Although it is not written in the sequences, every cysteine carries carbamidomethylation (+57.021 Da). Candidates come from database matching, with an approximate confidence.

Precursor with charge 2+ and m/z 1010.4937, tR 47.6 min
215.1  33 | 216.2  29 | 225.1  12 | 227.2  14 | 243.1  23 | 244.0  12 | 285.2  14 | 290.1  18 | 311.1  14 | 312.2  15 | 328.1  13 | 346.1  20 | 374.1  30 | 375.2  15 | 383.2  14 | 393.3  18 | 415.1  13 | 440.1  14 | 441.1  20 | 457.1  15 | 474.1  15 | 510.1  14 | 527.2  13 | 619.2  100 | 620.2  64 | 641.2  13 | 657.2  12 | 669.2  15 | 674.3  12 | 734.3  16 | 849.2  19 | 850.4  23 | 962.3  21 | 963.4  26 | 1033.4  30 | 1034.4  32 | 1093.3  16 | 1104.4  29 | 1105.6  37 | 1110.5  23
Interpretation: ELSQSEELAALDDPEFVK
Estimated probability: 0.99
Chemical formula: C88H138N20O34
Calculated monoisotopic mass: 2018.9684 Da
Precursor mass error: +2.2 ppm
Intensity explained: 41%
Protein: Uncharacterized protein YpzA (ypzA, O32007)
Species: Bacillus subtilis
Identified fragments: {"y5": 619.2, "a2": 215.1, "y9": 1033.4, "y10": 1104.4, "b2": 243.1, "y8": 962.3, "b4-NH3": 441.1, "y7": 849.2, "y3": 393.3, "y6": 734.3, "b4-H2O": 440.1, "b5-H2O": 527.2, "b6-NH3": 657.2, "b6 or y12++": 674.3}

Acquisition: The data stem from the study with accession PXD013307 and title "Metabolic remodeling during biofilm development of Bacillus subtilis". Sampled organism(s): Bacillus subtilis subsp. subtilis NCIB 3610 = ATCC 6051 = DSM 10. Conditions of this sample: strain: NCIB 3610; material: pellicle biofilm cells; time: 28 h. enzyme=trypsin. Method used for fragmentation: HCD. Fragment tolerance: 0.5 m/z.